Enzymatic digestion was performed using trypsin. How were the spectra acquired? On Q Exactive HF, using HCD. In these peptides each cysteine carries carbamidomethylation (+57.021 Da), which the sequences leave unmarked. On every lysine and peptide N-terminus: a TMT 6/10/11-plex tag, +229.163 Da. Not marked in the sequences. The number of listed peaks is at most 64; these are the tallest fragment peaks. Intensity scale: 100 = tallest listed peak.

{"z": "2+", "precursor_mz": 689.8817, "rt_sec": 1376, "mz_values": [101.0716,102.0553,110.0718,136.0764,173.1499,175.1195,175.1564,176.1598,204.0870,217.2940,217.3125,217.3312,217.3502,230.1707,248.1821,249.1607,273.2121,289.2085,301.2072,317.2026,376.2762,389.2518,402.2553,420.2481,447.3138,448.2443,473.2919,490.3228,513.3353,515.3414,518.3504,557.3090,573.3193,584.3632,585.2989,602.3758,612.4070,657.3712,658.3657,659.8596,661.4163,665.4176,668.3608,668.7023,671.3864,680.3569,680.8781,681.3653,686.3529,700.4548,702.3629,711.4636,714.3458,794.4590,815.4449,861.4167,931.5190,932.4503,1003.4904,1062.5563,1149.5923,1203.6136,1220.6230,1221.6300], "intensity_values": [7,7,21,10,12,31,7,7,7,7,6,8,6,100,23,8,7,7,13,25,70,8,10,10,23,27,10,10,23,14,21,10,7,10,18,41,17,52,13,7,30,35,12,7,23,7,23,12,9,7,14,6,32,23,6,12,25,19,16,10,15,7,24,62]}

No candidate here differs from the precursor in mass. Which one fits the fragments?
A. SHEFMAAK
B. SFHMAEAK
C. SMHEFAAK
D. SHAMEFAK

It's C: SMHEFAAK. Matched b and y ions per candidate: 8 for A, 6 for B, 14 for C and 6 for D.

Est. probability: 0.99
Marked peaks: tag ion 230.1707 | y1 376.2762 | y4 665.4176 | b4 714.3458 | b2 448.2443 | y6 931.5190 | b1 317.2026 | y5 794.4590 | y2 447.3138 | prec-H2O(2+) 680.8781 | y3 518.3504 | imm. H 110.0718 | b6 932.4503 | b3 585.2989 | b7 1003.4904 | prec-NH3(2+) 681.3653 | b5 861.4167 | a3 557.3090 | y7 1062.5563 | a2 420.2481 | a4 686.3529 | imm. E 102.0553 | a1 289.2085